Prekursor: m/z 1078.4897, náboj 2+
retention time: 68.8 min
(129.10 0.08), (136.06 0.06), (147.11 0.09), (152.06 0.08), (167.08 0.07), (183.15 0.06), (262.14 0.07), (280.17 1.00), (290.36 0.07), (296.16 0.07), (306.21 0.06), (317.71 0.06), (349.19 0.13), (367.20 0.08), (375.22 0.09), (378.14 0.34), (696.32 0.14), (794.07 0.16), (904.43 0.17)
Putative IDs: {"S[Phospho]PLSAEELMTIEDEGVLDK": 0.90}
Mods: phosphorylation on S1
Precursor error: +0.2 ppm
Bonds covered: 5 of 18
Protein's organism: Homo sapiens
Precursor neutral mass: 2154.965 Da
Residues whose order the peaks leave open: S1-L3, S4-I11, E12-V16
Ion assignments: 147.11: y1, 262.14: y2, 375.22: y3, 904.43: y8, 378.14: b3, 129.10: y1-18, 167.08: b2-98, 280.17: b3-98, 367.20: b4-98, 696.32: b7-98

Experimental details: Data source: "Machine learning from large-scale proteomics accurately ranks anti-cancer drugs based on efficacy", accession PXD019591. Sample source (organism): Homo sapiens. The sample: material: cancer cell line. Protease for the digest: trypsin. Measured on Q Exactive Plus.